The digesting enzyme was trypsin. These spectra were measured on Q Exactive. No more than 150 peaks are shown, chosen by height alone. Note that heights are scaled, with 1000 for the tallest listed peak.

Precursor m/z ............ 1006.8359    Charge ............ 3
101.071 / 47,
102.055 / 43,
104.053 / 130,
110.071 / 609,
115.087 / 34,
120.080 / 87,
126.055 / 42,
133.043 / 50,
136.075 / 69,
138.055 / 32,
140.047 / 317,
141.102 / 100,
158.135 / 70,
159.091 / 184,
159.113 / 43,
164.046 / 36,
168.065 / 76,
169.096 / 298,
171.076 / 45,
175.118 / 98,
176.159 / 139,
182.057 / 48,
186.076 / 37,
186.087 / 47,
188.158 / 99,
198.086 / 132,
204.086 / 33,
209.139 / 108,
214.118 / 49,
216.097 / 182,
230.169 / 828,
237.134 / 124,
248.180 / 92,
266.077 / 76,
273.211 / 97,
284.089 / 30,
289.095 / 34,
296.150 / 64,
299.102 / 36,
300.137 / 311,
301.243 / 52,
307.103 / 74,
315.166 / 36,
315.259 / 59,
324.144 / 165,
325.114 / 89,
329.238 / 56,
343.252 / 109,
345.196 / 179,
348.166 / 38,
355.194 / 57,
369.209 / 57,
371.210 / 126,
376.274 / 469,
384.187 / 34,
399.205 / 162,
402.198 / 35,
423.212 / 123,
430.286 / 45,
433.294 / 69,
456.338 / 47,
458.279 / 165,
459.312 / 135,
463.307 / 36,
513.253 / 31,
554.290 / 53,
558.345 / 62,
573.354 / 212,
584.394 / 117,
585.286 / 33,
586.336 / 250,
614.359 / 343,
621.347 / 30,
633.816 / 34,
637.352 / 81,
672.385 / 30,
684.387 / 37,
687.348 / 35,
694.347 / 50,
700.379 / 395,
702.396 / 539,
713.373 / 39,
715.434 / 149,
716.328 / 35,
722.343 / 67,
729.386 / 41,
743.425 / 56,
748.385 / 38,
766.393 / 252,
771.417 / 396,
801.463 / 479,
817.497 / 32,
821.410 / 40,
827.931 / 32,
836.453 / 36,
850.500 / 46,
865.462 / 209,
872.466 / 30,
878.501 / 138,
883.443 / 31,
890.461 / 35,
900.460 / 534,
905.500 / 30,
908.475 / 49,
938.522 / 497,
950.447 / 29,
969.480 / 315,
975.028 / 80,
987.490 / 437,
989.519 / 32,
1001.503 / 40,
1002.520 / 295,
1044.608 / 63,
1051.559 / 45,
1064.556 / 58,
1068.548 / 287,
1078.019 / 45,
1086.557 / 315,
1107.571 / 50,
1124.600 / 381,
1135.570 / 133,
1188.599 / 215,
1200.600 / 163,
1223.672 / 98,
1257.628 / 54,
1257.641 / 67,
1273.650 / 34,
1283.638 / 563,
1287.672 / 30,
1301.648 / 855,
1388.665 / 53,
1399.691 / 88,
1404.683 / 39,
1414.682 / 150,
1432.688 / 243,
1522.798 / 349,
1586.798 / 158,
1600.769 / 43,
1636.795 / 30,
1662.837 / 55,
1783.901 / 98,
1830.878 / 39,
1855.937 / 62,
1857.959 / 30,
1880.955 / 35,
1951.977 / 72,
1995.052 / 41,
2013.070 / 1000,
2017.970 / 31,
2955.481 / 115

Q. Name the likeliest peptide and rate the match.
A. [TMT6plex]-DLQNAESVNTMPAMVWHVENM[Oxidation]K[TMT6plex]
Est. probability: 99%

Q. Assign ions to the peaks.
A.
b10	1301.65
tag ion	230.17
imm(H)	110.07
b10-H2O	1283.64
y4-CH4SO	702.40
b6	900.46
y6-CH4SO	938.52
y5-CH4SO	801.46
y1	376.27
b7	987.49
b5	771.42
b4	700.38
y7-CH4SO	1124.60
y11-CH4SO	1522.80
b7-H2O	969.48
b8	1086.56
internal-MPA	300.14
internal-PA	169.10
y6	1002.52
b8-H2O	1068.55
y4	766.39
b3	586.34
b11	1432.69
y7	1188.60
y3-CH4SO	573.35
y5	865.46
imm(W)	159.09
internal-NT	216.10
b1	345.20
internal-WH	324.14
b2	458.28
b9	1200.60
internal-PAMV	399.21
y11	1586.80
b11-H2O	1414.68
y2-CH4SO	459.31
internal-NT-H2O	198.09
imm(M)	104.05
internal-HV	237.13
internal-VWH	423.21
internal-HV-CO	209.14
internal-PA-CO	141.10
y8-CH4SO	1223.67
y3	637.35
internal-PAMVWH	722.34
internal-WH-CO	296.15
a3	558.35
a5	743.43
internal-VN	214.12
imm(Q)	101.07
internal-NA	186.09
a2	430.29
b13	1600.77
imm(E)	102.06
b15	1830.88
y4-H2O	748.39
internal-VNT	315.17
internal-SVNT	402.20
a10	1273.65
internal-PAMVW	585.29
a4	672.39
y8	1287.67
a6	872.47

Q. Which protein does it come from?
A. HP domain-containing protein (NEMVEDRAFT_v1g203827, A7RY13), residues 96 to 117.

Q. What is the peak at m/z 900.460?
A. m/z 900.460 is identified as b6, representing the first 6 residues (DLQNAE), charge 1+.